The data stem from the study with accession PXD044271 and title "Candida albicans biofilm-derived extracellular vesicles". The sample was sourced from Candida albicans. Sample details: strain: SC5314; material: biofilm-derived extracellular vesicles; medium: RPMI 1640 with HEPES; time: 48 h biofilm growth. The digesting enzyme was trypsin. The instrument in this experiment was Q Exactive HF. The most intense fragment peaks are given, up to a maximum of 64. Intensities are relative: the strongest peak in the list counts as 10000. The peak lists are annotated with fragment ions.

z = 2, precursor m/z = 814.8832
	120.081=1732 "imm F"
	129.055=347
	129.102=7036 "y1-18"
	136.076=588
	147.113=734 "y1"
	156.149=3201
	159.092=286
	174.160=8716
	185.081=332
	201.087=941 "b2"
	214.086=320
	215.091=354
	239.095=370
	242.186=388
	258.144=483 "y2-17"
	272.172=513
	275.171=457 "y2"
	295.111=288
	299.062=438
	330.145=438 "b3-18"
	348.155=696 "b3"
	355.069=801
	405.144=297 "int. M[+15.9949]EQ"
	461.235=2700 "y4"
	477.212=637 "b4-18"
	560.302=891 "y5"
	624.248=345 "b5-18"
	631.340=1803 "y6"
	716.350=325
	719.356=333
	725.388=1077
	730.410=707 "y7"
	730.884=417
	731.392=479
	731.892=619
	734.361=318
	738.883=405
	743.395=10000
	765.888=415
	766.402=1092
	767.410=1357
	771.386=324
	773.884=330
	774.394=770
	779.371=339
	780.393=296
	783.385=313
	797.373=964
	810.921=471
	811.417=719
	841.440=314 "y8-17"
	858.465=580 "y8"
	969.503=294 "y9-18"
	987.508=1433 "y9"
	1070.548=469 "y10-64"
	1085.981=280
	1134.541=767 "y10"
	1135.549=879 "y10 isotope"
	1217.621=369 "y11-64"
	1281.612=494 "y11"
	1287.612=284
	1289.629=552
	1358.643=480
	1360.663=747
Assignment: EAFFM[+15.9949]EQVAVGEQK (prob. 99%)
Elemental formula: C72H109N17O24S | Explained intensity: 39% | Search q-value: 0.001 | Protein's organism: Candida albicans | Neutral mass: 1627.752 Da